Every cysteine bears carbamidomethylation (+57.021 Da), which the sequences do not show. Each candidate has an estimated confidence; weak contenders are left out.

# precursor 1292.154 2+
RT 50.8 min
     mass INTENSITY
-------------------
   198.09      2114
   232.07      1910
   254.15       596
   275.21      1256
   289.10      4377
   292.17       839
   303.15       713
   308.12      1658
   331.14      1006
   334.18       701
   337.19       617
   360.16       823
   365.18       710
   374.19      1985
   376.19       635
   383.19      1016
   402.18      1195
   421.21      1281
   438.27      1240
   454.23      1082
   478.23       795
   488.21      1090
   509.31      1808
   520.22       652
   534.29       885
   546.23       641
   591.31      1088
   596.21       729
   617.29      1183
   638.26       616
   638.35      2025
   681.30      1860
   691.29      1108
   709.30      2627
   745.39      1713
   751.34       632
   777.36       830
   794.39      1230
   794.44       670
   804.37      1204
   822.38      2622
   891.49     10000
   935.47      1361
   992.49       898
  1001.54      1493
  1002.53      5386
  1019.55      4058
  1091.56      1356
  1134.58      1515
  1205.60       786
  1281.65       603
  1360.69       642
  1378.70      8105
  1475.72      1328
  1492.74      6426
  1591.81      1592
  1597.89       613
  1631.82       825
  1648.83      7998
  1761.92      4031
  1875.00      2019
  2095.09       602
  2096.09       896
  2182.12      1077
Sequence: ACGISGYLLGVNPFDQPGVEAYKK (confident, 99%)
Modified residues: only the fixed ones; Formula: C117H179N29O35S; Calculated mass: 2582.2839 Da; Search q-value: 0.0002; Precursor neutral mass: 2582.293 Da; Order not shown by the fragments: A1-C2, G18-V19
Annotated peaks:
m/z 232.07: b_2
m/z 254.15: internal PGV
m/z 275.21: y_2
m/z 289.10: b_3
m/z 292.17: internal YK
m/z 308.12: internal SGY
m/z 331.14: internal CGI
m/z 334.18: internal GYL
m/z 360.16: internal PFD
m/z 374.19: a_4
m/z 383.19: internal PGVE
m/z 402.18: b_4
m/z 421.21: internal ISGY
m/z 438.27: y_3
m/z 454.23: internal PGVEA
m/z 488.21: internal PFDQ
m/z 509.31: y_4
m/z 546.23: b_6
m/z 617.29: internal PGVEAY
m/z 638.35: y_5
m/z 681.30: a_7
m/z 691.29: b_7-18
m/z 709.30: b_7
m/z 794.39: a_8
m/z 794.44: y_7
m/z 804.37: b_8-18
m/z 822.38: b_8
m/z 891.49: y_8
m/z 935.47: b_9
m/z 992.49: b_10
m/z 1001.54: y_9-18
m/z 1002.53: y_9-17
m/z 1019.55: y_9
m/z 1091.56: b_11
m/z 1134.58: y_10
m/z 1205.60: b_12
m/z 1281.65: y_11
m/z 1360.69: y_12-18
m/z 1378.70: y_12
m/z 1475.72: y_13-17
m/z 1492.74: y_13
m/z 1591.81: y_14
m/z 1631.82: y_15-17
m/z 1648.83: y_15
m/z 1761.92: y_16
m/z 1875.00: y_17
m/z 2095.09: y_19
m/z 2096.09: y_19 isotope
m/z 2182.12: y_20

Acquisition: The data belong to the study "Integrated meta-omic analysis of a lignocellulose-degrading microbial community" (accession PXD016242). The enzyme used for digestion was trypsin. These are HCD spectra acquired on Q Exactive.